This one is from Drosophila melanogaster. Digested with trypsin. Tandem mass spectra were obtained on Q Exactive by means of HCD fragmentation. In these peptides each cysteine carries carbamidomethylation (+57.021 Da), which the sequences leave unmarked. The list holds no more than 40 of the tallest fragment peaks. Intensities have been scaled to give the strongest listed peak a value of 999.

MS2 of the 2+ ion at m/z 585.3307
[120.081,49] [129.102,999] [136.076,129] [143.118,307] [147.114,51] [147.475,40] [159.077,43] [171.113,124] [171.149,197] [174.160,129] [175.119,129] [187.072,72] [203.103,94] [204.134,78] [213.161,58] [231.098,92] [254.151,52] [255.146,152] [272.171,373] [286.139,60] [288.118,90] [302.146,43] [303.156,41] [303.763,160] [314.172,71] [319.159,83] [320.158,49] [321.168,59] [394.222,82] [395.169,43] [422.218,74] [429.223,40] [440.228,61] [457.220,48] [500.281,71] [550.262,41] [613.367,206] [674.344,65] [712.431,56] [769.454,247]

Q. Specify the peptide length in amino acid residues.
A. 11 residues in total.

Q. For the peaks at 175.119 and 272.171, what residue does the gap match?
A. The step is 97.052; proline (P) has residue mass 97.053 and matches it.

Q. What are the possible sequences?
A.
1. GITEGVIVEPR: confident

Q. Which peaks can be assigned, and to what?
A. 143.118 = a2; 171.113 = b2; 175.119 = y1; 254.151 = b3-H2O; 255.146 = y2-NH3; 272.171 = y2; 286.139 = int(EGV); 288.118 = int(TEG); 500.281 = y4; 613.367 = y5; 712.431 = y6; 769.454 = b8

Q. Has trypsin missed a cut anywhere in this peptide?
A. No missed sites.

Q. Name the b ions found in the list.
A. b2 and b8.

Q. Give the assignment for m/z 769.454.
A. Ion: b8. m/z: 769.454. Corresponds to the first 8 residues (GITEGVIV), charge 1+.

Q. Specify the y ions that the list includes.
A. y1, y2, y4, y5 and y6.